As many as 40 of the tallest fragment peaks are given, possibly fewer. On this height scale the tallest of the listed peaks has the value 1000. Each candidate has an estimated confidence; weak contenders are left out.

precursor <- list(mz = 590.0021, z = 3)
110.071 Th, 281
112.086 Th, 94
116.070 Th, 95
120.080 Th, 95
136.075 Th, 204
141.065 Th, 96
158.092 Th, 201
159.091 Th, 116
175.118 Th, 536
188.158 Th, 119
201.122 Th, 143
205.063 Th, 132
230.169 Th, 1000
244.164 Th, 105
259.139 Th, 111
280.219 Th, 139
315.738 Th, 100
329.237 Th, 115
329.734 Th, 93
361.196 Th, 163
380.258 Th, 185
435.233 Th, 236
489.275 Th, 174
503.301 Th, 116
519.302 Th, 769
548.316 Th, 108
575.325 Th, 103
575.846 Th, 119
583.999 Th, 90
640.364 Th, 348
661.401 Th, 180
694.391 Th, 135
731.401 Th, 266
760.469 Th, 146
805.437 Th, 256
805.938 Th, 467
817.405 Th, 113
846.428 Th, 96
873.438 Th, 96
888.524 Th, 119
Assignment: [TMT6plex]-K[TMT6plex]ATYDIEVNTR (99%)
Formula: C72[13C]8H132N18[15N]2O24; Precursor error: -5.0 ppm; Backbone bonds with an ion: 7 of 10; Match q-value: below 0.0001; Precursor neutral mass: 1766.984 Da; Stretches of unproven order: K1-A2, V8-T10
Marked peaks: immonium R-NH3 = 112.086, immonium Y = 136.075, y1-NH3 = 158.092, y1 = 175.118, whole tag = 230.169, y2-NH3 = 259.139, b2++ = 329.734, b3++ = 380.258, y4 = 489.275, b5++ = 519.302, b6++ = 575.846, p-H2O+++ = 583.999, b7++ = 640.364, y6 = 731.401, y7 = 846.428

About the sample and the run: The study covers Mus musculus and Rattus norvegicus. Cleaved with trypsin. Data were collected on Q Exactive HF.